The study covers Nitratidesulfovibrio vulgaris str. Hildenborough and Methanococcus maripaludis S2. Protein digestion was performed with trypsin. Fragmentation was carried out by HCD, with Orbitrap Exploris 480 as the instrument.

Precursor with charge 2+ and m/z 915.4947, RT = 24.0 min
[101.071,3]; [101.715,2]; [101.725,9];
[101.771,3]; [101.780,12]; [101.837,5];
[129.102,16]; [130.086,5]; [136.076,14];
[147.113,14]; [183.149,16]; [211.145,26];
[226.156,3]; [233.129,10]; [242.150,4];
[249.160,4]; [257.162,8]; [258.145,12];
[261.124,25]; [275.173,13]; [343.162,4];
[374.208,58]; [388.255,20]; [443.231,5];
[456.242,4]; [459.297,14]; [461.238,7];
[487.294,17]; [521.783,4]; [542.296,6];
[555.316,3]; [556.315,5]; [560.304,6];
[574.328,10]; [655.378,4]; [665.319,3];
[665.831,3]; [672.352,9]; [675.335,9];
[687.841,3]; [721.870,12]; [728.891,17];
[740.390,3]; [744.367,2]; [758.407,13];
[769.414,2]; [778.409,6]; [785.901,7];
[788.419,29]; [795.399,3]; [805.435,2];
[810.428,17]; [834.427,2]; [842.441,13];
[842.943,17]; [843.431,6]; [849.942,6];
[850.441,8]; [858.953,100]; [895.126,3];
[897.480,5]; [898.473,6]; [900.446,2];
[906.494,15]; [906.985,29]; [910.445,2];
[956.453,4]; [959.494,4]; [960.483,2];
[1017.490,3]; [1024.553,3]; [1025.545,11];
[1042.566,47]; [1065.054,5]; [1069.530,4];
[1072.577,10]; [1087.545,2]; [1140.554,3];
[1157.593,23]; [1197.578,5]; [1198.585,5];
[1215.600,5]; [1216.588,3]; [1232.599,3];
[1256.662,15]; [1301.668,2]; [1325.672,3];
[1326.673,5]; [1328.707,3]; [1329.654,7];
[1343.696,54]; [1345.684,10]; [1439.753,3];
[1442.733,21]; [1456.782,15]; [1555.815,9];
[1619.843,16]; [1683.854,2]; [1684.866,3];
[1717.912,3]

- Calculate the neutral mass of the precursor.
  Take the m/z, subtract 1.00728, multiply what remains by 2, and you get 1828.975 Da.

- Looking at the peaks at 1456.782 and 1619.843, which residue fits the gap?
  The interval measures 163.061 and matches tyrosine (Y), residue mass 163.063.

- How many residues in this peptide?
  16 residues in total.

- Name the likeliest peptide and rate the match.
  IPYISVDQRPTGDIQK 99%

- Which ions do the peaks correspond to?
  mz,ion
147.113,y1 +K
275.173,y2 +Q
388.255,y3 +I
560.304,y5 +GD
758.407,y7 +PT
1042.566,y9 +QR
521.783,y9(2+)
1157.593,y10 +D
1256.662,y11 +V
1343.696,y12 +S
672.352,y12(2+)
1456.782,y13 +I
728.891,y13(2+)
1619.843,y14 +Y
810.428,y14(2+)
858.953,y15(2+) +P
211.145,b2 +IP
374.208,b3 +Y
487.294,b4 +I
574.328,b5 +S
788.419,b7 +VD
1072.577,b9 +QR
1442.733,b13
721.870,b13(2+)
1555.815,b14 +I
778.409,b14(2+)
842.441,b15(2+) +Q
129.102,y1-18
130.086,y1-17
257.162,y2-18
258.145,y2-17
542.296,y5-18
740.390,y7-18
897.480,y8-17
1024.553,y9-18
1025.545,y9-17
1140.554,y10-17
1325.672,y12-18
1326.673,y12-17
1439.753,y13-17
849.942,y15-18(2+)
850.441,y15-17(2+)
556.315,b5-18
655.378,b6-18
898.473,b8-18
769.414,b14-18(2+)
183.149,a2
459.297,a4
906.494,p-18(2+)
906.985,p-17(2+)
233.129,int PY-28
242.150,int IQ
261.124,int PY
343.162,int VDQ
461.238,int PYIS
675.335,int PYISVD
101.071,imm(Q)
136.076,imm(Y)
842.943,b15(2+) M+1

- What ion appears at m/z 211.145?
  The ion at m/z 211.145 is b2, corresponding to the first 2 residues (IP), charge 1+.